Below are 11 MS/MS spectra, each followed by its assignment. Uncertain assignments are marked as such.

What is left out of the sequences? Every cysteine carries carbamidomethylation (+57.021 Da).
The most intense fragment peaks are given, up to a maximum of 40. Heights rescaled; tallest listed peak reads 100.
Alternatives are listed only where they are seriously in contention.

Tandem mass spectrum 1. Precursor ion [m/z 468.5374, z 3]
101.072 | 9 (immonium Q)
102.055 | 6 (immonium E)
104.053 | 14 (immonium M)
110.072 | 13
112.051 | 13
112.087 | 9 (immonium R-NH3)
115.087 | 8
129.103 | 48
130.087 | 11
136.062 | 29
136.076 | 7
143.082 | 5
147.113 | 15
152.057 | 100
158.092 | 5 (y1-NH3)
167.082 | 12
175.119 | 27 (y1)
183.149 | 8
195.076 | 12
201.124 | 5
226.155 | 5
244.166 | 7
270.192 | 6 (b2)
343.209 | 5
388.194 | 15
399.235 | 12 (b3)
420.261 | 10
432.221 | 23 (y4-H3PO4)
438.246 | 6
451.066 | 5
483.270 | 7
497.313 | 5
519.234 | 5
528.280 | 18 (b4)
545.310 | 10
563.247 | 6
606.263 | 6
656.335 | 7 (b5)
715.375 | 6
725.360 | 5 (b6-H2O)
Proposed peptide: RIEEQSMS[+79.9663]TSR, uncertain; RIEEQSMSTS[+79.9663]R, outside chance; RIEEQSMST[+79.9663]SR, outside chance; RIEEQS[+79.9663]MSTSR, outside chance
These differ only in where the modification sits.
Species: Neurospora crassa

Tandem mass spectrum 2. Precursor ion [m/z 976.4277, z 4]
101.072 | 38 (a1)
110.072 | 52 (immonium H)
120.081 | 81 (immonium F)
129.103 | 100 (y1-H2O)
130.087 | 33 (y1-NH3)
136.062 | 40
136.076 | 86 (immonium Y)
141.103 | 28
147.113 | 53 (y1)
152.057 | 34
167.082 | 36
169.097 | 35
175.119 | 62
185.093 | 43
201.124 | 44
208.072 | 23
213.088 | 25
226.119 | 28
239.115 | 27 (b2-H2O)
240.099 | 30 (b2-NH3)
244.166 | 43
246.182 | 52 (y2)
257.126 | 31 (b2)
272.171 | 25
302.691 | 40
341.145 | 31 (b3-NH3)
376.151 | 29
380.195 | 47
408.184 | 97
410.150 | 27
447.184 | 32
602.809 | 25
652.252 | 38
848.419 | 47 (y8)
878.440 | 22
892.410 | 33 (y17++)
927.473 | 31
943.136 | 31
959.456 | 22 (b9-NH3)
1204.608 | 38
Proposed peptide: QQTIAAAEYQRPHS[+79.9663]PS[+79.9663]PPPPDTETTGHPAFDGDVK, uncertain

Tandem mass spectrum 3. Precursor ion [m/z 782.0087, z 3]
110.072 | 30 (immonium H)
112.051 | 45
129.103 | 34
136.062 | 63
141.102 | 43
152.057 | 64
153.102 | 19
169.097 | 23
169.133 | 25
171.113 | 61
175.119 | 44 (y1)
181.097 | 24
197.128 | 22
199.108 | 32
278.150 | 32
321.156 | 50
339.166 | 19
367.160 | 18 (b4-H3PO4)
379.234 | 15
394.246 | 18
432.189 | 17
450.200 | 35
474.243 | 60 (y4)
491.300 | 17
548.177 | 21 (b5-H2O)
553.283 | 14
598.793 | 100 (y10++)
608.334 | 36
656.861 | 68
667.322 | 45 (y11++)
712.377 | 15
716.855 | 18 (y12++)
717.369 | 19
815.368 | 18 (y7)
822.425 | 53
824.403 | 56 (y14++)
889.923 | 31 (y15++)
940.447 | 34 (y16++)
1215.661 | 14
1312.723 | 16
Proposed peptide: [-17.0265]-QS[+79.9663]SVTMSQVHPQRPEDGNQR, uncertain; [-17.0265]-QSS[+79.9663]VTMSQVHPQRPEDGNQR, uncertain
These differ only in where the modification sits.
Species: Neurospora crassa

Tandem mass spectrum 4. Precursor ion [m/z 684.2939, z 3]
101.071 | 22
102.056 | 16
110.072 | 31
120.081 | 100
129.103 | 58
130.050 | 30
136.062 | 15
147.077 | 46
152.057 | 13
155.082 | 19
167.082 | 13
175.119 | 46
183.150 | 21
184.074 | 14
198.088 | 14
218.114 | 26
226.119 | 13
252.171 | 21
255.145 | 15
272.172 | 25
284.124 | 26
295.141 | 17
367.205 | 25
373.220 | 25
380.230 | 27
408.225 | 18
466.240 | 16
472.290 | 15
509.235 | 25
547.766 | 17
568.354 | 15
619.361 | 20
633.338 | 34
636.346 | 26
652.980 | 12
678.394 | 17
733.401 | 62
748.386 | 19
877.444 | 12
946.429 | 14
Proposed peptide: no confident match

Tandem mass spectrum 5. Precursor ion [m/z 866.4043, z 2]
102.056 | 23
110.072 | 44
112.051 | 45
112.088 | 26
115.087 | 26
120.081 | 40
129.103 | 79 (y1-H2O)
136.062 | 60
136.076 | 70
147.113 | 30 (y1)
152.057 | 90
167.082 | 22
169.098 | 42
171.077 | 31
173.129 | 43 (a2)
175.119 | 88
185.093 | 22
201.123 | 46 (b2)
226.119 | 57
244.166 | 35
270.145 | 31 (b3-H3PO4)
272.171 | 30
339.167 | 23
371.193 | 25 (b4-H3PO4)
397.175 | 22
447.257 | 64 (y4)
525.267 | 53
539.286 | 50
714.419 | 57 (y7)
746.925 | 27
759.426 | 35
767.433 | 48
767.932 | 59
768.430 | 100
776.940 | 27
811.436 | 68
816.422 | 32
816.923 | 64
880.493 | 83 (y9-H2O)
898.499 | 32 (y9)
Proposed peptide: SLS[+79.9663]TS[+79.9663]VVPSPAVTQAK, uncertain; S[+79.9663]LSTS[+79.9663]VVPSPAVTQAK, outside chance; SLS[+79.9663]TSVVPS[+79.9663]PAVTQAK, outside chance; SLST[+79.9663]S[+79.9663]VVPSPAVTQAK, outside chance
These differ only in where the modification sits.

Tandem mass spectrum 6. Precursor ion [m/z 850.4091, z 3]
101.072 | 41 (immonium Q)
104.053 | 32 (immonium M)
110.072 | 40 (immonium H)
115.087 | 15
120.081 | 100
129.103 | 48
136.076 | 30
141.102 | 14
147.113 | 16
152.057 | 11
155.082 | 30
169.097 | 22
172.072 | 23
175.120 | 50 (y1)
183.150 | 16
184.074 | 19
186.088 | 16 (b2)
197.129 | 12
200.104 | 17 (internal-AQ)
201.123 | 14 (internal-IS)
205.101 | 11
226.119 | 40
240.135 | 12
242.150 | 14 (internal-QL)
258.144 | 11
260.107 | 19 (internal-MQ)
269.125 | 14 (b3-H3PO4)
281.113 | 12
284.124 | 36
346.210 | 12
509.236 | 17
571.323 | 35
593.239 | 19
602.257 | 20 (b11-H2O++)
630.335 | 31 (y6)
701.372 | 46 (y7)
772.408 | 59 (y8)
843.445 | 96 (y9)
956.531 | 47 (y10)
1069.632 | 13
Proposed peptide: ANT[+79.9663]ISHVDTTTMQLIAAANAQAAR, uncertain; ANTIS[+79.9663]HVDTTTMQLIAAANAQAAR, outside chance; ANTISHVDTTT[+79.9663]MQLIAAANAQAAR, outside chance; ANTISHVDT[+79.9663]TTMQLIAAANAQAAR, outside chance
These differ only in where the modification sits.
Species: Neurospora crassa

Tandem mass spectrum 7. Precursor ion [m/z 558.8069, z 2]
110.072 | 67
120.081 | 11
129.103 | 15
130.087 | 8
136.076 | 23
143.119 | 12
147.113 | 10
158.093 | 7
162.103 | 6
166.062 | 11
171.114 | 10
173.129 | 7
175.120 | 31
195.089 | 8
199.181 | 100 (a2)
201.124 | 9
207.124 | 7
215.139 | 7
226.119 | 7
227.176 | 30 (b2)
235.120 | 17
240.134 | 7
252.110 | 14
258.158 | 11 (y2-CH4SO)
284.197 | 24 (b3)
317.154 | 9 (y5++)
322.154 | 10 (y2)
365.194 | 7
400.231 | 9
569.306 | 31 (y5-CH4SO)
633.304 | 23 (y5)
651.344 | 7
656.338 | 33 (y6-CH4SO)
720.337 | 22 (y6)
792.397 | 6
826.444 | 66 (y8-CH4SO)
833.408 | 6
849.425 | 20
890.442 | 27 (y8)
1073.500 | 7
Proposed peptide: LIGLSPVDRM[+15.9949], secure
Species: Neurospora crassa

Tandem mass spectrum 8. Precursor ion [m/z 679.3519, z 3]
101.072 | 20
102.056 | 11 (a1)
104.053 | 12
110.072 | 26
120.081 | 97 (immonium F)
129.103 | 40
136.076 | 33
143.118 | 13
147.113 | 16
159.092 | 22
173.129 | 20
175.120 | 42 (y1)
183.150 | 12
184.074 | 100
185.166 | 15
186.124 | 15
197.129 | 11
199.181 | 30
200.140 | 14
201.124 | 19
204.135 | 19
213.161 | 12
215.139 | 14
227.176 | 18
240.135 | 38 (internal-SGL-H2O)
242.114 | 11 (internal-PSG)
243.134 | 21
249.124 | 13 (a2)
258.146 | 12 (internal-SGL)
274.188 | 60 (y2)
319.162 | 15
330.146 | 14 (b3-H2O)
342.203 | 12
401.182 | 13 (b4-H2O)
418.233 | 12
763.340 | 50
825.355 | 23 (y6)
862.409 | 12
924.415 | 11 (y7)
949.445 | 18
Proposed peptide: EFAALLIPSGLVCFEDVR, uncertain

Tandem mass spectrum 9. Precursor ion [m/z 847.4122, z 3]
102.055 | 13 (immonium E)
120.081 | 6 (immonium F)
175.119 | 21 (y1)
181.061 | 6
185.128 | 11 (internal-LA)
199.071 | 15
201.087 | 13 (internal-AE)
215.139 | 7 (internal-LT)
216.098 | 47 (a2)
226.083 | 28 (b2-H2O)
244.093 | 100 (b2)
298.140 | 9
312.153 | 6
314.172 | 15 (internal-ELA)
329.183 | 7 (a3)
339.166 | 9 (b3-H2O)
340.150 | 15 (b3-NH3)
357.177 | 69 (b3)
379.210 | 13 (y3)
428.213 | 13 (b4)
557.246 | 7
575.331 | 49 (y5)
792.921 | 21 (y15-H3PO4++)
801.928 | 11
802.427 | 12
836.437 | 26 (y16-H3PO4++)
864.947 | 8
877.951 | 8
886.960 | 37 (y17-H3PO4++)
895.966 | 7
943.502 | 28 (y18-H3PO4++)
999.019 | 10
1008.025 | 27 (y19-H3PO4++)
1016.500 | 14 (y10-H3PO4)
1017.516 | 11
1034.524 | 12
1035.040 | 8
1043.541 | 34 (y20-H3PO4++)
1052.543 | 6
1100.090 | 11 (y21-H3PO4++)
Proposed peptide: NELAELTSPTLTRPGSMS[+79.9663]PVGFR, favoured; NELAELTSPTLTRPGS[+79.9663]MSPVGFR, outside chance; NELAELTS[+79.9663]PTLTRPGSMSPVGFR, outside chance
These differ only in where the modification sits.
Species: Neurospora crassa

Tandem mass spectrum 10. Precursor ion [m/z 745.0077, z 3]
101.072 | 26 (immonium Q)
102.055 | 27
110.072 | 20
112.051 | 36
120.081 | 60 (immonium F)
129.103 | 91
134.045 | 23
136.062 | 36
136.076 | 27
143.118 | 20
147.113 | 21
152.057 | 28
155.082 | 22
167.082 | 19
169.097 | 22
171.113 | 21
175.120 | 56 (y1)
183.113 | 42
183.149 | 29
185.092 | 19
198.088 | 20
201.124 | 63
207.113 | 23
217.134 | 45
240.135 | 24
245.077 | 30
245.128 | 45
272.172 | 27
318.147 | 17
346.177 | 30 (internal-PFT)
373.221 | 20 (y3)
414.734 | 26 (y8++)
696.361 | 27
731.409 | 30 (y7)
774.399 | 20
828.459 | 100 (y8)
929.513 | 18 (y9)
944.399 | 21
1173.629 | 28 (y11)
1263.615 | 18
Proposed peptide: SRPSS[+79.9663]VQS[+79.9663]APFTPGSLTPTR, outside chance; S[+79.9663]RPSSVQS[+79.9663]APFTPGSLTPTR, outside chance; SRPS[+79.9663]SVQS[+79.9663]APFTPGSLTPTR, outside chance; S[+79.9663]RPSS[+79.9663]VQSAPFTPGSLTPTR, outside chance
These differ only in where the modification sits.

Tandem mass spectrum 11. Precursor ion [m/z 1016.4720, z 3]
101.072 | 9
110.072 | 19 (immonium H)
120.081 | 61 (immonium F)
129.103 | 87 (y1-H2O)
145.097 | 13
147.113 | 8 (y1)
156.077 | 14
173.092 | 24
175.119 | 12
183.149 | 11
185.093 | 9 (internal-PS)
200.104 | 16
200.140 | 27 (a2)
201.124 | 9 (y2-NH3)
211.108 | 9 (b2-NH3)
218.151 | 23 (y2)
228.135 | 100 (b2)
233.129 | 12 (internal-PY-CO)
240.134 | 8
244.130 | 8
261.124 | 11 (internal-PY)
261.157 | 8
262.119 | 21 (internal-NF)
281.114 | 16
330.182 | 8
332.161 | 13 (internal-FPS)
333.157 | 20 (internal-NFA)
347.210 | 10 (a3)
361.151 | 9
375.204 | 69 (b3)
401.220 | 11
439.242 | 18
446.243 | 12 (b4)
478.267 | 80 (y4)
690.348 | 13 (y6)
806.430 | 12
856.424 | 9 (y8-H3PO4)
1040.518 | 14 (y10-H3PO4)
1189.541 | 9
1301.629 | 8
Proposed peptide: INFAKPPSASNTPGHDGAFPSPS[+79.9663]PDPYAK, uncertain; INFAKPPSASNTPGHDGAFPS[+79.9663]PSPDPYAK, outside chance
These differ only in where the modification sits.
Species: Neurospora crassa

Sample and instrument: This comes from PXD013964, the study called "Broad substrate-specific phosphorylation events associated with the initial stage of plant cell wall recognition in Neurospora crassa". Sample species: Neurospora crassa. Digestion of the proteins employed trypsin. The instrument used was Q Exactive.